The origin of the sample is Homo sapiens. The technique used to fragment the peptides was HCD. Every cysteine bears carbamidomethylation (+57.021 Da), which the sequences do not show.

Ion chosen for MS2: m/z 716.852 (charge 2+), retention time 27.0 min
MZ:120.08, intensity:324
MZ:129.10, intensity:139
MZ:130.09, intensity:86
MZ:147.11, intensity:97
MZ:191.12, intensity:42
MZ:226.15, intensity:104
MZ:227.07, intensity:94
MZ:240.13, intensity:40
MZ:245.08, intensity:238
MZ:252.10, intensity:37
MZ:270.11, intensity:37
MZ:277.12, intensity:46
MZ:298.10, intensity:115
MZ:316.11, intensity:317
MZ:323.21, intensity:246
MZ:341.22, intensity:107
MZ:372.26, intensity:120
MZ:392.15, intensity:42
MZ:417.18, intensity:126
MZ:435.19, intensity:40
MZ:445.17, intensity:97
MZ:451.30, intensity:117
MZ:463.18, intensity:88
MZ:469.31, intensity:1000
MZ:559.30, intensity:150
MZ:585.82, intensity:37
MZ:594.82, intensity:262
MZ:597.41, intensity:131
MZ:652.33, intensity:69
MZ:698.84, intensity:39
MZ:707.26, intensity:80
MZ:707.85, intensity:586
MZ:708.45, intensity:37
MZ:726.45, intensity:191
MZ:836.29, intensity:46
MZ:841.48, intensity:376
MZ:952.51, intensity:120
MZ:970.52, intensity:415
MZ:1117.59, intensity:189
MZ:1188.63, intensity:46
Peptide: EDAFEDEKPPKK, probability 0.99
Molecular formula: C63H97N15O23
Matched intensity: 93%
Cleavages seen: 10 of 11
Source protein: DNA repair protein complementing XP-C cells (XPC, Q01831)
Protein positions: 34-45
Neutral mass: 1431.689 Da
Stretches of unproven order: P10-K11
Ions assigned: y4 = 469.31 | prec-H2O(2+) = 707.85 | y8 = 970.52 | y7 = 841.48 | F immonium = 120.08 | b3 = 316.11 | y10(2+) = 594.82 | internal KPP = 323.21 | b2 = 245.08 | y6 = 726.45 | y9 = 1117.59 | y9(2+) = 559.30 | y1-H2O = 129.10 | y5 = 597.41 | y3 = 372.26 | y8-H2O = 952.51 | y4-H2O = 451.30 | b3-H2O = 298.10 | internal KP = 226.15 | b4-H2O = 445.17 | y1 = 147.11 | b2-H2O = 227.07 | b4 = 463.18 | y1-NH3 = 130.09 | b6 = 707.26 | y11(2+) = 652.33 | internal FE = 277.12 | b7 = 836.29 | y10 = 1188.63 | internal FED = 392.15 | a4 = 435.19 | y10-H2O(2+) = 585.82